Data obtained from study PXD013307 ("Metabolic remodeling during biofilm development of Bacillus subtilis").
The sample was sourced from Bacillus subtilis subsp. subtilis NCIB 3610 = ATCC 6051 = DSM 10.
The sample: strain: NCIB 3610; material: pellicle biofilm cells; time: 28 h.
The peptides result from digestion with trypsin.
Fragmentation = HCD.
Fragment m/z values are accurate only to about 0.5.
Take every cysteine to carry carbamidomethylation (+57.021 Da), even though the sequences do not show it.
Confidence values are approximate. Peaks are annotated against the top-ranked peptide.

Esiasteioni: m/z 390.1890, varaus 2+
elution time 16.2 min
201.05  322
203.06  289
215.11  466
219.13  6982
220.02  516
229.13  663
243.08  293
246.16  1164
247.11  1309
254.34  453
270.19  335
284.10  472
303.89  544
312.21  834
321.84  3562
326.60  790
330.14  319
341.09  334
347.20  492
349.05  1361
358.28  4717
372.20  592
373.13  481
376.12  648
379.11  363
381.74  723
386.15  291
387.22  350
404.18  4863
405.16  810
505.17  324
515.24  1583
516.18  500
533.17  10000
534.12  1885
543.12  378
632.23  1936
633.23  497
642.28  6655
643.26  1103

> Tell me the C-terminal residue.
Arginine [R].

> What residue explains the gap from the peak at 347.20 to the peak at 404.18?
Subtraction gives 56.98, which matches the residue mass of glycine (G) (57.02).

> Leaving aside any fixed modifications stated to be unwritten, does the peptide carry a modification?
Yes, the peptide bears oxidation on M1.

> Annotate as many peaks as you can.
246.16 y(2); 347.20 y(3); 404.18 y(4); 533.17 y(5); 632.23 y(6); 247.11 b(2); 376.12 b(3); 330.14 y(3)-NH3; 386.15 y(4)-H2O; 387.22 y(4)-NH3; 515.24 y(5)-H2O; 219.13 a(2); 405.16 y(4) iso1; 633.23 y(6) iso1

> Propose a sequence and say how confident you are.
M[+15.9949]VEGTAR
Probability: 0.99

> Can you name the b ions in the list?
b2 and b3.

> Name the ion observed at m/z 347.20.
m/z 347.20 is assigned as y(3), that is, the last 3 residues (TAR), charge 1+.